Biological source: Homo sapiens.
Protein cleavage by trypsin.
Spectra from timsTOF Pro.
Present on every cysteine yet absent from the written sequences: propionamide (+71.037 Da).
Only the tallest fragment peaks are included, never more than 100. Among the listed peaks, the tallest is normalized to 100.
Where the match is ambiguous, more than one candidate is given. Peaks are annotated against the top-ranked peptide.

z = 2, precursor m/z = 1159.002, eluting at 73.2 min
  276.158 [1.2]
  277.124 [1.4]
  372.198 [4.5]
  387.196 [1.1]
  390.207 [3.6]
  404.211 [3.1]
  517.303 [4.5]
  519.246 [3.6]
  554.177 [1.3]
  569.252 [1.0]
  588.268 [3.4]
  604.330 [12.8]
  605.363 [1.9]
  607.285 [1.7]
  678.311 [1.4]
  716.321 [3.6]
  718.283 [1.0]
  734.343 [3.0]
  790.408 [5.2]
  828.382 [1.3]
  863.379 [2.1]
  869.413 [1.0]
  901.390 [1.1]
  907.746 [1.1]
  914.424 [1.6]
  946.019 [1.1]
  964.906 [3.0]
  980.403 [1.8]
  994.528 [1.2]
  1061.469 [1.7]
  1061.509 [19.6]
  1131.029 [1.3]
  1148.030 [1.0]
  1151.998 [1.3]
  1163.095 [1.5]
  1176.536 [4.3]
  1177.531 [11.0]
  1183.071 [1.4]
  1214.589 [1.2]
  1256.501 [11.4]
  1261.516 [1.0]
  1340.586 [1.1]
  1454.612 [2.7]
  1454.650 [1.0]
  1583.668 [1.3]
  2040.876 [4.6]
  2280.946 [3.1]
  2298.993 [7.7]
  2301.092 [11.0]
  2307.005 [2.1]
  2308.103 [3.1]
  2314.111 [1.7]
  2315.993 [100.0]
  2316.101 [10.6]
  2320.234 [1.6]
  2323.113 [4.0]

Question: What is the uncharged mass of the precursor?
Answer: Evaluating 2 × (m/z − 1.00728) gives 2315.989 Da.

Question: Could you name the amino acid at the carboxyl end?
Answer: Lysine, i.e. K.

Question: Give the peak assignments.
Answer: 1061.509: y8 | 604.330: y5 | 1256.501: b10 | 790.408: y6 | 2040.876: y16 | 517.303: y4 | 372.198: b3-H2O | 1176.536: y9 | 390.207: b3 | 519.246: b4 | 716.321: b6-H2O | 588.268: b5-H2O | 404.211: y3 | 734.343: b6 | 1454.612: y11 | 863.379: b7 | 277.124: b2 | 1583.668: y12 | 276.158: y2

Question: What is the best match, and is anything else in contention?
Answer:
1) EFLESQEDYDPCWSLQEK (99%)